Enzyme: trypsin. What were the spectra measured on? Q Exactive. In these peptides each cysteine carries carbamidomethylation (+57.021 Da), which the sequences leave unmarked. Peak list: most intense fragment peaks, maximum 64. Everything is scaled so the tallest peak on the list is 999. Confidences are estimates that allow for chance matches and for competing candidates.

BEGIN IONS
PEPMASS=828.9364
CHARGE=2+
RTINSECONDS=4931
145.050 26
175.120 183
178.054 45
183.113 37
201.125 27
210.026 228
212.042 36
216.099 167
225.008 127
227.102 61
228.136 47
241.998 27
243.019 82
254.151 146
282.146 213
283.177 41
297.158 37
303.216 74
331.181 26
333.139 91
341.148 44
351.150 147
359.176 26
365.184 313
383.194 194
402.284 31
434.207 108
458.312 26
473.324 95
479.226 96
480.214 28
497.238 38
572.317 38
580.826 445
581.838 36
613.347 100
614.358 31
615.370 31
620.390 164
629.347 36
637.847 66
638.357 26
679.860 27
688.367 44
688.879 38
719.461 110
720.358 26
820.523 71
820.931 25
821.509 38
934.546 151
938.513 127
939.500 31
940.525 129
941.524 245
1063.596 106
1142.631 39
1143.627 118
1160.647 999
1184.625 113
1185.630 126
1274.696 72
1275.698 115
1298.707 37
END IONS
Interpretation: [-17.0265]-QAVTNPENTVFAVKR, almost certain, 99%
Chemical formula: C73H117N21O23
Precursor error: -2.9 ppm
Backbone bonds with an ion: 11 of 14
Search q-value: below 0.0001
Annotated peaks: y1 (175.120) | y2 (303.216) | y3 (402.284) | y4 (473.324) | y5 (620.390) | y6 (719.461) | y8 (934.546) | y9 (1063.596) | y10 (1160.647) | y10++ (580.826) | y11 (1274.696) | y11++ (637.847) | y12++ (688.367) | b3 (282.146) | b4 (383.194) | b5 (497.238) | y10-H2O (1142.631) | y10-NH3 (1143.627) | y10-NH3++ (572.317) | y12-NH3++ (679.860) | b4-H2O (365.184) | b5-H2O (479.226) | b5-NH3 (480.214) | a3 (254.151) | int(VT-H2O) (183.113) | int(VT) (201.125) | int(TN) (216.099) | int(PE) (227.102) | int(NPE) (341.148)